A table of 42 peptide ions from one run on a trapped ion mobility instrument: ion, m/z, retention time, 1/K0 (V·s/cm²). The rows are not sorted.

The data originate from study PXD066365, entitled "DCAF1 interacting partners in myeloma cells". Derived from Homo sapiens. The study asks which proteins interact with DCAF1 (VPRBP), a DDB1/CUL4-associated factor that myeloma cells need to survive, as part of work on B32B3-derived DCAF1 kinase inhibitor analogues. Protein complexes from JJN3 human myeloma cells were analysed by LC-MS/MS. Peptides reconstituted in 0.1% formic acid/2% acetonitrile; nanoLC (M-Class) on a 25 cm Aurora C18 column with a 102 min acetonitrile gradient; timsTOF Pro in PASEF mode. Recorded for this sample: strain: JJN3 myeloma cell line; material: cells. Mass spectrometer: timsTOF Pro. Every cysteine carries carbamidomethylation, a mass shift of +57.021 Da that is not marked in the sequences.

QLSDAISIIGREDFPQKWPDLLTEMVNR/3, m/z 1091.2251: 110.9 min, 1/K0 1.158
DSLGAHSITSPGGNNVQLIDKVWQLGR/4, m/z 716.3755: 96.1 min, 1/K0 0.934
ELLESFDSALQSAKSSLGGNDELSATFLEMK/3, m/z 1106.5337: 101.1 min, 1/K0 1.185
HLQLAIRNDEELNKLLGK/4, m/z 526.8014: 79.1 min, 1/K0 0.815
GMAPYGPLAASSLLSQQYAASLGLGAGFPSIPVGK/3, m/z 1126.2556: 114.6 min, 1/K0 1.278
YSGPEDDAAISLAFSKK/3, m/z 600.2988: 75.0 min, 1/K0 0.861
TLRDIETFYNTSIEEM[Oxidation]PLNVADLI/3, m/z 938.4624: 113.5 min, 1/K0 1.013
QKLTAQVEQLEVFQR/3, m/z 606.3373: 77.3 min, 1/K0 0.824
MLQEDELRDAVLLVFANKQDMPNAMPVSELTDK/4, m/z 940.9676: 110.0 min, 1/K0 1.072
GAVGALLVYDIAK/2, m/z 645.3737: 92.7 min, 1/K0 0.982
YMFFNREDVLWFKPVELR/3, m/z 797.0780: 102.9 min, 1/K0 1.023
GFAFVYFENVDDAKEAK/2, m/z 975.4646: 90.3 min, 1/K0 1.208
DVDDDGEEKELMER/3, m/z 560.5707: 55.0 min, 1/K0 0.841
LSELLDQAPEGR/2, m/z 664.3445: 61.2 min, 1/K0 0.945
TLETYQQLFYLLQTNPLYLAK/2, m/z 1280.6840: 116.2 min, 1/K0 1.352
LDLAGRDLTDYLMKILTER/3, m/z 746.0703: 112.1 min, 1/K0 0.994
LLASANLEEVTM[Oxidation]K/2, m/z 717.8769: 68.4 min, 1/K0 0.974
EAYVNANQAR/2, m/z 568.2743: 33.1 min, 1/K0 0.865
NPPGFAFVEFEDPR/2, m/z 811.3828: 95.8 min, 1/K0 1.040
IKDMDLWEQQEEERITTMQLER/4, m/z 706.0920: 90.1 min, 1/K0 0.896
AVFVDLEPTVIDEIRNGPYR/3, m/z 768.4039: 102.5 min, 1/K0 0.986
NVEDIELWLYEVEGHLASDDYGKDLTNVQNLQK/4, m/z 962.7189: 113.1 min, 1/K0 0.977
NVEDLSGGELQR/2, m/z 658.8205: 53.7 min, 1/K0 0.921
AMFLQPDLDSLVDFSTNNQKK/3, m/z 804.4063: 102.7 min, 1/K0 1.001
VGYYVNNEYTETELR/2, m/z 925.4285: 72.1 min, 1/K0 1.107
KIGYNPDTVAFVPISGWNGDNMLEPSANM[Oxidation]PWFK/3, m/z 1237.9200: 108.4 min, 1/K0 1.112
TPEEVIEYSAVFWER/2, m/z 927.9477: 104.3 min, 1/K0 1.103
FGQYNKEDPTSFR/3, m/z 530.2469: 51.8 min, 1/K0 0.809
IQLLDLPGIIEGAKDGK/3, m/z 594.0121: 101.1 min, 1/K0 0.915
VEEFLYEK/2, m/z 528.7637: 57.9 min, 1/K0 0.837
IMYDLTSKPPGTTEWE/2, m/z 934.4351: 86.7 min, 1/K0 1.106
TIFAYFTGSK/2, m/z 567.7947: 86.9 min, 1/K0 0.881
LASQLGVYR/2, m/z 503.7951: 50.6 min, 1/K0 0.830
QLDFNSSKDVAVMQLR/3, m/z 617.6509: 78.8 min, 1/K0 0.882
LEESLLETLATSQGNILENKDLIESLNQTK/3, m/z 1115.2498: 109.3 min, 1/K0 1.146
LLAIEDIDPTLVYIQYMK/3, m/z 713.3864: 113.2 min, 1/K0 0.991
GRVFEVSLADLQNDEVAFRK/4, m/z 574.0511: 90.7 min, 1/K0 0.841
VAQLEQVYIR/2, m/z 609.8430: 64.8 min, 1/K0 0.903
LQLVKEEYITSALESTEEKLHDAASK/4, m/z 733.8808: 97.2 min, 1/K0 0.960
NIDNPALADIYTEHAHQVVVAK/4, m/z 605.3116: 76.2 min, 1/K0 0.881
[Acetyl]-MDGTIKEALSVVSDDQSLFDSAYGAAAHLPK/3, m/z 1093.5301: 117.4 min, 1/K0 1.158
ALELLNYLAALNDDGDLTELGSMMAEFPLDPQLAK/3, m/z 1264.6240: 119.0 min, 1/K0 1.172